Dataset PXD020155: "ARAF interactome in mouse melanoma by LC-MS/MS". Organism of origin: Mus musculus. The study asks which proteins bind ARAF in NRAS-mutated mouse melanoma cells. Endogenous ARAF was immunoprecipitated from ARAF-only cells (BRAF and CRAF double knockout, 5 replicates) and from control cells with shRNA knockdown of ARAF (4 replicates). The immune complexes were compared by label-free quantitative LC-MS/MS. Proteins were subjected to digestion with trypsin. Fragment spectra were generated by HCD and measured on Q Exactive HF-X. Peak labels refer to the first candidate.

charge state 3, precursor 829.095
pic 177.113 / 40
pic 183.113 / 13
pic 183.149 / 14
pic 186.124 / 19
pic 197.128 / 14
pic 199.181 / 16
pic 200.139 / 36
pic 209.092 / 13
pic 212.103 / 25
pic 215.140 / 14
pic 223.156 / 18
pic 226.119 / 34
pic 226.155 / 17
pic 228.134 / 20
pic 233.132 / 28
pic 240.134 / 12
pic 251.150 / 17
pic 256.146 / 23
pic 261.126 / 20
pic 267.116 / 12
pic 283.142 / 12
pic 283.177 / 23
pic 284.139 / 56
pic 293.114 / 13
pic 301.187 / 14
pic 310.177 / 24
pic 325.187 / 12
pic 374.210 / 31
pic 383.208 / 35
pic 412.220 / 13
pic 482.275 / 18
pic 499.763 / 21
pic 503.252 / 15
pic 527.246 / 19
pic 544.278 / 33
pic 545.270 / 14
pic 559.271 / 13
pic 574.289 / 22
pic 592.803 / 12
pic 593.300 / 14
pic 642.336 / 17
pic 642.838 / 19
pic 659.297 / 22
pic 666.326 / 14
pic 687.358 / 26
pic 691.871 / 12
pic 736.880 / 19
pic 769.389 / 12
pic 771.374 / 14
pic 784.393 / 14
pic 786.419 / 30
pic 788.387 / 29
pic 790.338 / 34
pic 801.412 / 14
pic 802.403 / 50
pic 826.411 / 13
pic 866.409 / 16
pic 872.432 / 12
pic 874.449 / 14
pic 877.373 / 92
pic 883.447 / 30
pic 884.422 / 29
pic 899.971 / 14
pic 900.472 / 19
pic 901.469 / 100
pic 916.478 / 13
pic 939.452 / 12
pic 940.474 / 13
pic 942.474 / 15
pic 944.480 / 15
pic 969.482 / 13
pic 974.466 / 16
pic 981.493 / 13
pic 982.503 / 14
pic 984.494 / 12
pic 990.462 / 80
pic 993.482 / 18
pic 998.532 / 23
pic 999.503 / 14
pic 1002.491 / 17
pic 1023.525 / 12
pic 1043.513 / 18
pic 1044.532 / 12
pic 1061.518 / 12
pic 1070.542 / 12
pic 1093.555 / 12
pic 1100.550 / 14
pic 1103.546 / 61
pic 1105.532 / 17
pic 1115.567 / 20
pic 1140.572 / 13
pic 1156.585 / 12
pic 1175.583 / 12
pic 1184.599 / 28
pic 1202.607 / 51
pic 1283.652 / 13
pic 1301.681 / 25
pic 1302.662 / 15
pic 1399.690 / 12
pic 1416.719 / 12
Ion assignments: 197.128 (b2-CH4SO+), 233.132 (a2+), 256.146 (internal PW-CO), 261.126 (b2+), 284.139 (internal PW), 310.177 (y2+), 374.210 (b3+), 383.208 (internal VPW), 482.275 (internal VPWV), 503.252 (b4+), 527.246 (y4-NH3+), 544.278 (y4+), 574.289 (b5+), 592.803 (y10-H2O++), 593.300 (y10-NH3++), 642.336 (y11-H2O++), 642.838 (y11-NH3++), 659.297 (y5+), 784.393 (b7-H2O+), 790.338 (y6+), 802.403 (b7+), 877.373 (y7+), 883.447 (b8-H2O+), 899.971 (y15++), 900.472 (y15++ isotope), 901.469 (b8+), 990.462 (y8+), 998.532 (b9+), 1103.546 (y9+), 1184.599 (b10+), 1202.607 (y10+), 1283.652 (b11+), 1301.681 (y11+)
Candidates, best first:
* M(ox)IIEALDVPWVVLLSMDSFYK (99%)
Monoisotopic mass: 2484.2684 Da
Matched intensity: 49%
Protein: Uridine-cytidine kinase-like 1 (Uckl1, Q91YL3)
Organism: Mus musculus